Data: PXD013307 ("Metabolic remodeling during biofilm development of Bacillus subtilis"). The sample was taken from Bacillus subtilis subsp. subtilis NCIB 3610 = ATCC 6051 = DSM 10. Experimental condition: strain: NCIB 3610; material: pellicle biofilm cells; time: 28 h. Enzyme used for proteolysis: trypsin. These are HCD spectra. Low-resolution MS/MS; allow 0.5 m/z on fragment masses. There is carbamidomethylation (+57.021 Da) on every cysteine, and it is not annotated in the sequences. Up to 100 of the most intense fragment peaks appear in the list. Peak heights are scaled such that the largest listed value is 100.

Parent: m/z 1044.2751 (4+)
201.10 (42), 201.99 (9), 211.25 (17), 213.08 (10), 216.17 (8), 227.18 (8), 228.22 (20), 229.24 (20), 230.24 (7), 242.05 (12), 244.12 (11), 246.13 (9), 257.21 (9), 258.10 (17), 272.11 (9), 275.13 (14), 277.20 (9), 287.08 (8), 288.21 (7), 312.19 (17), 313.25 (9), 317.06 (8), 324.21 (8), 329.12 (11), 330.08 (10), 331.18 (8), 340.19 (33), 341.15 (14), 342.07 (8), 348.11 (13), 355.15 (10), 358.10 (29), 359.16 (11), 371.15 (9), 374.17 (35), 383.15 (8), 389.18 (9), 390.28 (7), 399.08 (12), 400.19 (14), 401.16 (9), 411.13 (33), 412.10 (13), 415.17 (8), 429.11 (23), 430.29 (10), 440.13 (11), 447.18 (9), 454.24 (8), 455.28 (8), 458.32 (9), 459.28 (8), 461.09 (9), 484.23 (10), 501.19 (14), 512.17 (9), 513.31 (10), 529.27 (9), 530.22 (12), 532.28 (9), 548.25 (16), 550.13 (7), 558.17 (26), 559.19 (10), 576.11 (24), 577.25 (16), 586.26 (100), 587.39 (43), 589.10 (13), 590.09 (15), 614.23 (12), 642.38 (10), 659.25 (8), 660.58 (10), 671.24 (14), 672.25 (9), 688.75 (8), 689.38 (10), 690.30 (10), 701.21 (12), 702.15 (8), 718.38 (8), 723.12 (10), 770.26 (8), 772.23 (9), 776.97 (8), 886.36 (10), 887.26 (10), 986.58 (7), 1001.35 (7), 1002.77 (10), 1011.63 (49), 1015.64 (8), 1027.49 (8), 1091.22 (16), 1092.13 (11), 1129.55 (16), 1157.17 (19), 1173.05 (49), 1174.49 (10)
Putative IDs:
  EVEAFLQETGITSGAALIYCPHTTAGITINENADPDVKK - low, 50%
  EVEAFLQETGLTSGAALIYCPHTTAGITINENADPDVKK - low, 50%
Fragment assignments for the first candidate: {"a(2)+": 201.10, "y(2)-NH3+": 258.10, "y(2)+": 275.13, "b(3)+": 358.10, "y(3)+": 374.17, "b(4)-H2O+": 411.13, "b(4)+": 429.11, "a(5)+": 548.25, "b(5)-H2O+": 558.17, "b(5)-H2O+ iso1": 559.19, "b(5)+": 576.11, "y(5)+": 586.26, "y(5)+ iso1": 587.39, "b(6)-H2O+": 671.24, "y(6)+": 701.21, "y(7)+": 772.23, "y(8)+": 886.36, "y(28)+++": 986.58, "y(20)++": 1091.22, "y(10)+": 1129.55, "y(21)++": 1173.05}